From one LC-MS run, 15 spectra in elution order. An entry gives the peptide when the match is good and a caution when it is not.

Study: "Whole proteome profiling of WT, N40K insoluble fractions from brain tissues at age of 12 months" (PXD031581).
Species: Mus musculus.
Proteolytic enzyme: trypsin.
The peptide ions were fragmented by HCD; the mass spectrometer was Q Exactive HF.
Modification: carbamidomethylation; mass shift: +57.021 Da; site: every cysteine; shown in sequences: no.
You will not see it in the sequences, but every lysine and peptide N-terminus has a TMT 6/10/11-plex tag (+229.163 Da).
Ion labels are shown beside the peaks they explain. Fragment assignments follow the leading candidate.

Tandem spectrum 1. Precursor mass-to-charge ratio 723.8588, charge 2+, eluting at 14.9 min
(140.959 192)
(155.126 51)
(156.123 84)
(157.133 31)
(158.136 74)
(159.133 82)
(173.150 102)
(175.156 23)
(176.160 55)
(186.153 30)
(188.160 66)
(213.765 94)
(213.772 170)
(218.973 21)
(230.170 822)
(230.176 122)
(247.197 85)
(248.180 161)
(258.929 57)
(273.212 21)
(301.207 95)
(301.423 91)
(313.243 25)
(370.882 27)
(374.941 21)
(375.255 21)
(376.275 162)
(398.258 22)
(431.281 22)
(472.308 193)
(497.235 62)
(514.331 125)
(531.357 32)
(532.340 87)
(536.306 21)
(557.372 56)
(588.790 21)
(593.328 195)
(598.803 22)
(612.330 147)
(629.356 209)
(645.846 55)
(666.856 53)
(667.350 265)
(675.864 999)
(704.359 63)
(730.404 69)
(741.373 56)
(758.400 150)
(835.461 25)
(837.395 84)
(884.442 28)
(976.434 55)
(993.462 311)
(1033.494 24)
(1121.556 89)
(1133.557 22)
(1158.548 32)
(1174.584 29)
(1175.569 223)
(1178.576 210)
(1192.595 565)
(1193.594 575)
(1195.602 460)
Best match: unassigned

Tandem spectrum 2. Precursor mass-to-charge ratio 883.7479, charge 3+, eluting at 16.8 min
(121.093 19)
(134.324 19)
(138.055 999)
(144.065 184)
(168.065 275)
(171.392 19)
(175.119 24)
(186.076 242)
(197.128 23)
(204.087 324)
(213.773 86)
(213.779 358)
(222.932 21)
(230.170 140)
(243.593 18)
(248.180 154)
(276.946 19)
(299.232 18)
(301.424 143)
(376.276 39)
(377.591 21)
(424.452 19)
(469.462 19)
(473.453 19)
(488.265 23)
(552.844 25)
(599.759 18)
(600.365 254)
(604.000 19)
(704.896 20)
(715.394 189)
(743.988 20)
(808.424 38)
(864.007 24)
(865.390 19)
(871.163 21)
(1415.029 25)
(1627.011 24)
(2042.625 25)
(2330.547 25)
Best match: no reliable match

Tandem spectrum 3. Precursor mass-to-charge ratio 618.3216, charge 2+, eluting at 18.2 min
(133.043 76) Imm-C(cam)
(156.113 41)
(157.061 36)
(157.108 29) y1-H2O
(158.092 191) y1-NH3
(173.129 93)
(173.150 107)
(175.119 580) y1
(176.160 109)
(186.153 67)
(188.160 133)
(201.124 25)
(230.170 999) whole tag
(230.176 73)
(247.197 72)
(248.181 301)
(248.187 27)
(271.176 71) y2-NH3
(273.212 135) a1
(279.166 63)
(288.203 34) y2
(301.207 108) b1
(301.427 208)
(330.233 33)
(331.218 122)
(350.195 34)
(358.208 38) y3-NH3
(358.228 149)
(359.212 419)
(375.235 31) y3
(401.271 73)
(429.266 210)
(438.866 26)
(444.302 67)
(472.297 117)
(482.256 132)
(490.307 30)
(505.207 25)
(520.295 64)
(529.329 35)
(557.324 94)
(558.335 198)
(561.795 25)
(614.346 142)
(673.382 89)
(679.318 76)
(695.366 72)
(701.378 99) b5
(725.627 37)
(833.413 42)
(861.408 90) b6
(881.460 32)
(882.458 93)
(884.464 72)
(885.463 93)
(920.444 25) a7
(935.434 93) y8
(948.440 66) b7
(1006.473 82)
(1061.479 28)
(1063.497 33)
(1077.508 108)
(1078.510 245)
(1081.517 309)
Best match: AAEEACSLR, probability 0.40

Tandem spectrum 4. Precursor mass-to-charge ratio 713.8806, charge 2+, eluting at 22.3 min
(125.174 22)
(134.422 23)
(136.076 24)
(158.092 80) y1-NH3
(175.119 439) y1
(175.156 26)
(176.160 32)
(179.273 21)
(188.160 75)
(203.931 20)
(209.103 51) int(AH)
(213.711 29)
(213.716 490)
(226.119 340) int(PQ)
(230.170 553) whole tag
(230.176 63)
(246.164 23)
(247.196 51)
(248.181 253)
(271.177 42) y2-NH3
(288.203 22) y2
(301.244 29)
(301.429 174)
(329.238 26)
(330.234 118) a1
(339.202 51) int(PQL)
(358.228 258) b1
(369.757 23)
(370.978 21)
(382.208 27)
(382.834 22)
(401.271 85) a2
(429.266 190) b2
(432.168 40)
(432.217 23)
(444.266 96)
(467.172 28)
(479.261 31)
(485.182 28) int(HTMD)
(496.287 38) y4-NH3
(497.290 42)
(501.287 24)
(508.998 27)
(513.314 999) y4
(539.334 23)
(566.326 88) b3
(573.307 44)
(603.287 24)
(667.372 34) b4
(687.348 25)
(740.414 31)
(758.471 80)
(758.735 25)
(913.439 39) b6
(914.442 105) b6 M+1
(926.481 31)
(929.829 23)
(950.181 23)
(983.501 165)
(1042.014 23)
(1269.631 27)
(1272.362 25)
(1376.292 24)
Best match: QAHTMDPQLR via the M+1 peak, probability 0.90
Molecular formula: C57[13C]4H101N18[15N]O18S
Theoretical neutral mass: 1424.7397 Da
Bonds covered: 7 of 9

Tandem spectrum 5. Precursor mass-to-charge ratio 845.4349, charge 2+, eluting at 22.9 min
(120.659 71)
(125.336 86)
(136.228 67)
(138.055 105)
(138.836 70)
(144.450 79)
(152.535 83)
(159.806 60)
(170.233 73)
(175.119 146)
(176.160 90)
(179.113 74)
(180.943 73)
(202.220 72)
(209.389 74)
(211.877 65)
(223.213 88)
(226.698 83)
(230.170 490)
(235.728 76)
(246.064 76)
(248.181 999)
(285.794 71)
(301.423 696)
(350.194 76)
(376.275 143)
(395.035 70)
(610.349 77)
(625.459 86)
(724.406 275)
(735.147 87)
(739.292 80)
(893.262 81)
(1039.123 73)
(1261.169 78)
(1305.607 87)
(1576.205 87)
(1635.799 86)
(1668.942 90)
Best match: not identified

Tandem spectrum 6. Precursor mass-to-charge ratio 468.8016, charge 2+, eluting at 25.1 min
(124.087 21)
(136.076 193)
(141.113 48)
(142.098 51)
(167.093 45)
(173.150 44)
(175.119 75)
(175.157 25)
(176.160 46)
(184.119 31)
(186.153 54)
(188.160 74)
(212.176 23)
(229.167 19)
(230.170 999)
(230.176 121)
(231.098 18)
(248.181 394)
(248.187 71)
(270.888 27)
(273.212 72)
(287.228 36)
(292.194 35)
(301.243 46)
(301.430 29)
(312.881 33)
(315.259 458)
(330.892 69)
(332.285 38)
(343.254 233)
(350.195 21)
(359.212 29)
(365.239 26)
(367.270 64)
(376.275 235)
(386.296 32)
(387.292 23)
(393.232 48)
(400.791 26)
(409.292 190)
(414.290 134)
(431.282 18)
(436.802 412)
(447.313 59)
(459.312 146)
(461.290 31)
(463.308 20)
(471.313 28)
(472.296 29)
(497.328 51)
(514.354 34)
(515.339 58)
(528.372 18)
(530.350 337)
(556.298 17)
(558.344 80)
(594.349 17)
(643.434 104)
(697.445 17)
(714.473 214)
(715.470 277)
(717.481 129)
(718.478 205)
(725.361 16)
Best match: unidentified

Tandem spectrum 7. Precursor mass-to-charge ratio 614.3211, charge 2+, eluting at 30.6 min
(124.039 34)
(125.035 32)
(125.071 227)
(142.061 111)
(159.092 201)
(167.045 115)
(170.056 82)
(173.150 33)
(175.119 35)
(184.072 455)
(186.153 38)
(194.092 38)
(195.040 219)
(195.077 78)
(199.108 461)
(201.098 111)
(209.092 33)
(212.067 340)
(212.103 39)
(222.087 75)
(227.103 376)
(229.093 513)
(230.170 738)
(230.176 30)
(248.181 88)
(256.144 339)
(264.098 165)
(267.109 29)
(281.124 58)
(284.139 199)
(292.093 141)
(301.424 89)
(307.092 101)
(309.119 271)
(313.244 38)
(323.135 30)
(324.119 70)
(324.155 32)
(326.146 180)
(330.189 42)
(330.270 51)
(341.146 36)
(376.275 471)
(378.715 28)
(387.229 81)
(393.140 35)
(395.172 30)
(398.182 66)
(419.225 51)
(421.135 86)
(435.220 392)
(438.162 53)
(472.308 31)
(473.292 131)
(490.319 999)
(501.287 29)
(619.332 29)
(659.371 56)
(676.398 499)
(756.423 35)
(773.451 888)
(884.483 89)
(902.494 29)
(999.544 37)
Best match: unknown

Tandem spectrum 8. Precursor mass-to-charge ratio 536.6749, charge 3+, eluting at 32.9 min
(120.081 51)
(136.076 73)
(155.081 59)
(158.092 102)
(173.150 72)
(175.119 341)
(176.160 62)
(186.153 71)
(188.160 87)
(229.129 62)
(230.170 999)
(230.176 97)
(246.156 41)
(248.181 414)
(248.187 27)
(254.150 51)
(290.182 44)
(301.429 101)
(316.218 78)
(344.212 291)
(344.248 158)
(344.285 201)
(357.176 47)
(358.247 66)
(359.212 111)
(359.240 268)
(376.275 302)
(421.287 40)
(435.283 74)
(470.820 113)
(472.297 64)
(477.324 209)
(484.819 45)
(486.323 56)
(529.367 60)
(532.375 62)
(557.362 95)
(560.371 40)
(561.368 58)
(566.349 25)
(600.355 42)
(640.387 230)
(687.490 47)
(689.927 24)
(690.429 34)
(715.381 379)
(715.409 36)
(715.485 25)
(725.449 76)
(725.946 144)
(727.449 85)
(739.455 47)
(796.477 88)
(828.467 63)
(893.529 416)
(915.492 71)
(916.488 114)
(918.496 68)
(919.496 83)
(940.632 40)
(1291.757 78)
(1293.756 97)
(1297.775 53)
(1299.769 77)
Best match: unidentified

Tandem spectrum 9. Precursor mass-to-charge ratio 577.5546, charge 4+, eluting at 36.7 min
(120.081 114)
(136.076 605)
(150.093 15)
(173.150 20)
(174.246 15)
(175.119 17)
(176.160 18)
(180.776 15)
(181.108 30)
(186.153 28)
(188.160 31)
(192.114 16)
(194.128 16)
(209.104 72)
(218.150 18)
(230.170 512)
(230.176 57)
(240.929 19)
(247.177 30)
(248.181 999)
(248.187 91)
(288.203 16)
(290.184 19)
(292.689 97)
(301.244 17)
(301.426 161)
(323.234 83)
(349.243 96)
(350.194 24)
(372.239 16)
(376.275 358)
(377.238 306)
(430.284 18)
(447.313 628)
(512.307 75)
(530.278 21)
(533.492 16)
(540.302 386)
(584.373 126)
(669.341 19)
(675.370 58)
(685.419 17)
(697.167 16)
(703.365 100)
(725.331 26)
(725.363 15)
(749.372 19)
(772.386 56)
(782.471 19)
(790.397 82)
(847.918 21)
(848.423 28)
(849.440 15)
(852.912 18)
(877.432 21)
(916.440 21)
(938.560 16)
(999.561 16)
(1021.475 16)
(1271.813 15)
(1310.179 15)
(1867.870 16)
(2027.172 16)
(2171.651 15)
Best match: not identified

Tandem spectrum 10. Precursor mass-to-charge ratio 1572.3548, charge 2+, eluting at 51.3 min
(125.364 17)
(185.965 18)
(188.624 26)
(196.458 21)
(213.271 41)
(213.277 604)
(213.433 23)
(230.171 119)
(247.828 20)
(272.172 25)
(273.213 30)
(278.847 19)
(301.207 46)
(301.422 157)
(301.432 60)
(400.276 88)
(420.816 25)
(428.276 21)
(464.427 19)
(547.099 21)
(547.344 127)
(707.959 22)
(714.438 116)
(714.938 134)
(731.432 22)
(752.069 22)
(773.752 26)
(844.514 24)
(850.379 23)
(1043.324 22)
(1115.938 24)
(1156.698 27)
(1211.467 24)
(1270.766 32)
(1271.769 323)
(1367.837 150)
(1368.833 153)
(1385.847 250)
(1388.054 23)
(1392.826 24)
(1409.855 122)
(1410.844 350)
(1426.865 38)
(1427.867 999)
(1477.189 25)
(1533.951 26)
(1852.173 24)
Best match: unidentified

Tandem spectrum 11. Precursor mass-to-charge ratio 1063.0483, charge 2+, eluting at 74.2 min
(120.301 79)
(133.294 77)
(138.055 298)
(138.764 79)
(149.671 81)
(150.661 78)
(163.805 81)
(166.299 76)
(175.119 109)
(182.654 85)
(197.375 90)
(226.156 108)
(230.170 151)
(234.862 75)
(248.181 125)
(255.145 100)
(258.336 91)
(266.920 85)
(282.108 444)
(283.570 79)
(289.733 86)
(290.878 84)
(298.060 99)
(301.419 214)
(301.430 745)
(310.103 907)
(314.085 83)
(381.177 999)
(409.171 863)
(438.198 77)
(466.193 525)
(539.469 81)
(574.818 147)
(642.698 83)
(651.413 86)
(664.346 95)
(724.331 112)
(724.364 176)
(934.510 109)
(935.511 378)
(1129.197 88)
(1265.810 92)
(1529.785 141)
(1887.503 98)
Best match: none found

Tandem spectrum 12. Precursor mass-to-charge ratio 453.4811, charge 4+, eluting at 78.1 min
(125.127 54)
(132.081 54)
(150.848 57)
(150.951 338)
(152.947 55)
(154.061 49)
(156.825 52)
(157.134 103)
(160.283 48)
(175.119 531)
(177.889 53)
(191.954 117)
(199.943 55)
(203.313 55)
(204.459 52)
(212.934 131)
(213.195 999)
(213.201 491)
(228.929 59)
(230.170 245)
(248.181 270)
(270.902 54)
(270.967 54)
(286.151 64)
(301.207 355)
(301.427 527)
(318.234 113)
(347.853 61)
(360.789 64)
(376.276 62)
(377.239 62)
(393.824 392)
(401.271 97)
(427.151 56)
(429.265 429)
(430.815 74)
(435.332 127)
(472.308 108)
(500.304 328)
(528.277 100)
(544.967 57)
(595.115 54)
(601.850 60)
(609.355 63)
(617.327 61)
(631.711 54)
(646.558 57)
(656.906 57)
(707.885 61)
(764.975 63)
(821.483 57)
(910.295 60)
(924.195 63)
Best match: no peptide assigned

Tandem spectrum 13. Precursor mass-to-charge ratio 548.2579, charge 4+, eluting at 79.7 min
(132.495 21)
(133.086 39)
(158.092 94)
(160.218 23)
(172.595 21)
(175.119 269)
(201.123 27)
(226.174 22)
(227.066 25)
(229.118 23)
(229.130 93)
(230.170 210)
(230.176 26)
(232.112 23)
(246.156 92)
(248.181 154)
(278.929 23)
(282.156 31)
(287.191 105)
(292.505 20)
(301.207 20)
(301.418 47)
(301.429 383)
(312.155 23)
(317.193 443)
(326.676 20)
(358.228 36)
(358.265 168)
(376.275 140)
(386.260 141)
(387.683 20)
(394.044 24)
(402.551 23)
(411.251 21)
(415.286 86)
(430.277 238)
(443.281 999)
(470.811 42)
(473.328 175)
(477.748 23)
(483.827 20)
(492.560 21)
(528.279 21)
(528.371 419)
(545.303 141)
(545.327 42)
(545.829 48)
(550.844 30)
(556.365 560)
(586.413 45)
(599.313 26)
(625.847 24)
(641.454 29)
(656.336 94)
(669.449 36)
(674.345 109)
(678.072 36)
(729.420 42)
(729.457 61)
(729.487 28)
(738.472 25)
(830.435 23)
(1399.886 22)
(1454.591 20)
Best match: unassigned

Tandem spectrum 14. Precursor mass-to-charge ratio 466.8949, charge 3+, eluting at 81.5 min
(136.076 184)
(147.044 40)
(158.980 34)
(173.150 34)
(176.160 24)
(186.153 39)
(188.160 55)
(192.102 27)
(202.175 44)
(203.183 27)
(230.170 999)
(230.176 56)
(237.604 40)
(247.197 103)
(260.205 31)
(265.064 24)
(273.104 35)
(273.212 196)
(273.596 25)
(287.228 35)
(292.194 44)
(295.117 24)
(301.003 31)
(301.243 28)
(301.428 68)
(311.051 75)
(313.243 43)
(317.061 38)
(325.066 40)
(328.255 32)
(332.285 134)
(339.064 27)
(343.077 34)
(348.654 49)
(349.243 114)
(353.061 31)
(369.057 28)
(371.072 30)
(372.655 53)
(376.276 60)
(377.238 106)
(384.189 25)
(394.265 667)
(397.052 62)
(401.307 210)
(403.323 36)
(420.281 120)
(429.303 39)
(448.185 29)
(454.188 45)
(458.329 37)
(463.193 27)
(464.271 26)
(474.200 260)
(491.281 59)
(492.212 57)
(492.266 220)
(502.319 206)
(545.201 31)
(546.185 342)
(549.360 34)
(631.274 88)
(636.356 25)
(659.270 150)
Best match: not identified

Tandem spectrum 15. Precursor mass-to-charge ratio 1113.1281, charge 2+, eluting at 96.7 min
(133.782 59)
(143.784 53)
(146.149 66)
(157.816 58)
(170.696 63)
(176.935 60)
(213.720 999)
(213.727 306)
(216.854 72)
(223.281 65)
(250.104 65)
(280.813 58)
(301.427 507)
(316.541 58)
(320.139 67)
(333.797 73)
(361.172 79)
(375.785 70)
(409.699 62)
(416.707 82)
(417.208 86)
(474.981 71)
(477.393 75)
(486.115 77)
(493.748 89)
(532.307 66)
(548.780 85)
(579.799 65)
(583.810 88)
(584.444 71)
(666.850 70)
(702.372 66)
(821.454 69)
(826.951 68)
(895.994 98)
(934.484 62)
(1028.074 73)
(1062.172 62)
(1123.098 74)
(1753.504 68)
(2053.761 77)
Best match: not identified